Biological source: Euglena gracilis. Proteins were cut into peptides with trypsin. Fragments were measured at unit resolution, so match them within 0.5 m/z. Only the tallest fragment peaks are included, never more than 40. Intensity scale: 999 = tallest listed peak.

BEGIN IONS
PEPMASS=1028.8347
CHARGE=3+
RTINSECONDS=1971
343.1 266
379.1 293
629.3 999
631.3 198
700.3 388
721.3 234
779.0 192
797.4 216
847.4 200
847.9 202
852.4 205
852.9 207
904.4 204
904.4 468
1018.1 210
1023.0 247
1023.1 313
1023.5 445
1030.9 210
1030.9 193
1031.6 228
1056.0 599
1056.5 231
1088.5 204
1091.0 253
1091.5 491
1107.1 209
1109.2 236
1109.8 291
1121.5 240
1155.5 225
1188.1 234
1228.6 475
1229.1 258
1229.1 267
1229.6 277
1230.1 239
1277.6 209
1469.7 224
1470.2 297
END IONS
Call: NK[+114.0429]DGGAGVAGVVDQPLTSSELAGM[+15.9949]APEQQK 0.90
Mods: a diglycine remnant of ubiquitin on K2 and oxidation on M24 | Formula: C127H210N38O49S | Mass error: -0.2 ppm | Intensity explained: 42% | Measured neutral mass: 3083.482 Da
Fragment matches:
ion	m/z
y5	629.3
b21^2	1056.0
b22^2	1091.5
b25^2	1228.6
y8	904.4
y6	700.3
b12-H2O	1121.5
b29^2	1469.7
b16^2	797.4
y16^2	852.4
y10	1088.5
b17^2	847.9
y7	847.4